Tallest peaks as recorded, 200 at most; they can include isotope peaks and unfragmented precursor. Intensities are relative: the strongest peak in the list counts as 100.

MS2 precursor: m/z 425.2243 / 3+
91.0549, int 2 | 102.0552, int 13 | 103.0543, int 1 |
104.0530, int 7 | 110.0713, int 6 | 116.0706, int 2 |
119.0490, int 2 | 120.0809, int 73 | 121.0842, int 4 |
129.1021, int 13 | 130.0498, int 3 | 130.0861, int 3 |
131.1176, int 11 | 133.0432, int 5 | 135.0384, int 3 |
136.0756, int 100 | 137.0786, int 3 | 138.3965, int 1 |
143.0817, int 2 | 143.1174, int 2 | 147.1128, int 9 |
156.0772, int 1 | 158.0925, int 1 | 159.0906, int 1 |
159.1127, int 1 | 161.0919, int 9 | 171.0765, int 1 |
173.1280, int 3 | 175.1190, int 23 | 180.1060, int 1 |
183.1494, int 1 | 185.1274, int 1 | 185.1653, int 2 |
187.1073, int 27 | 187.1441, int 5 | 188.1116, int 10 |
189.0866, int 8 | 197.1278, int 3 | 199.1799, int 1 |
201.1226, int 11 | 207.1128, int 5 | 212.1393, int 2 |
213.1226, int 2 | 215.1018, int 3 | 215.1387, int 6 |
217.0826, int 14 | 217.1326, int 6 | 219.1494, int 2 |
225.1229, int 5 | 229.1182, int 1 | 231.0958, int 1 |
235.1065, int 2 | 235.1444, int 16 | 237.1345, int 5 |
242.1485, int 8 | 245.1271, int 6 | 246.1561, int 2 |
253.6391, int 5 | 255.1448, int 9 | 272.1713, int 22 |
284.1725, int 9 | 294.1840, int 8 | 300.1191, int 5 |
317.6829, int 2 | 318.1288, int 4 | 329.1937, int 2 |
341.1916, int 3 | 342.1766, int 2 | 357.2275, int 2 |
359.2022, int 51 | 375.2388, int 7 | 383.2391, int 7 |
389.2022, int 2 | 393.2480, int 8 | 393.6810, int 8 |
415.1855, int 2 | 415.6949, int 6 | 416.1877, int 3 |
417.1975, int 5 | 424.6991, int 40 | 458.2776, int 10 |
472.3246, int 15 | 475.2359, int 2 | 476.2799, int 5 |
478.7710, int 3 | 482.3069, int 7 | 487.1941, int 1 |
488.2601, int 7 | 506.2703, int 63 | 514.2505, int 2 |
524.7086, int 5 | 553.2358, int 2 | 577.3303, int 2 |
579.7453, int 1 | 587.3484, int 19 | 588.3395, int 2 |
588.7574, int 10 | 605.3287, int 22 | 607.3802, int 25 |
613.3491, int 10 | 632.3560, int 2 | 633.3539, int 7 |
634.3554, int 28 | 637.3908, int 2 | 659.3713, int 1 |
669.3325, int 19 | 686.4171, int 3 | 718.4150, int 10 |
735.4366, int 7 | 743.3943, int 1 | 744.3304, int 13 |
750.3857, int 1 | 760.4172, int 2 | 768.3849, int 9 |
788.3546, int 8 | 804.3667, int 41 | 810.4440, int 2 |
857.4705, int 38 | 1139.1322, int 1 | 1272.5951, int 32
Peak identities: 175.1190: y1 +R, 272.1713: y2 +P, 359.2022: y3 +S, 180.1060: y3 2+, 506.2703: y4 +F, 253.6391: y4 2+, 669.3325: y5 +Y, 375.2388: b3 +KFV, 476.2799: b4 +T, 605.3287: b5 +E, 768.3849: b6 +Y, 158.0925: y1-NH3, 255.1448: y2-NH3, 341.1916: y3-H2O, 342.1766: y3-NH3, 488.2601: y4-H2O, 245.1271: y4-NH3 2+, 357.2275: b3-H2O, 458.2776: b4-H2O, 750.3857: b6-H2O, 577.3303: a5, 173.1280: int. VT-CO, 201.1226: int. VT, 207.1128: int. FS-CO, 231.0958: int. TE, 235.1065: int. FS, 102.0552: E immonium, 120.0809: F immonium, 136.0756: Y immonium, 121.0842: F immonium 13C, 137.0786: Y immonium 13C
Suggested sequence: KFVTEYFSPR
Reliability: very high, 99%
Theoretical neutral mass: 1272.6503 Da; Precursor mass error: +0.6 ppm; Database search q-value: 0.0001; Order not shown by the fragments: K1-V3

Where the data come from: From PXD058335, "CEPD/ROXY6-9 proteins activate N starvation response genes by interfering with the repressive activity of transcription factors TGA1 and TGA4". The analysed material came from Arabidopsis thaliana. Experimental condition: strain: Col-0; material: root; treatment: biotin 150 µM, 1 h; extract: streptavidin pull-down of biotinylated proteins. Digestion: trypsin. The instrument in this experiment was Q Exactive HF. Fragment peaks have been charge-reduced to 1+ wherever their charge could be determined.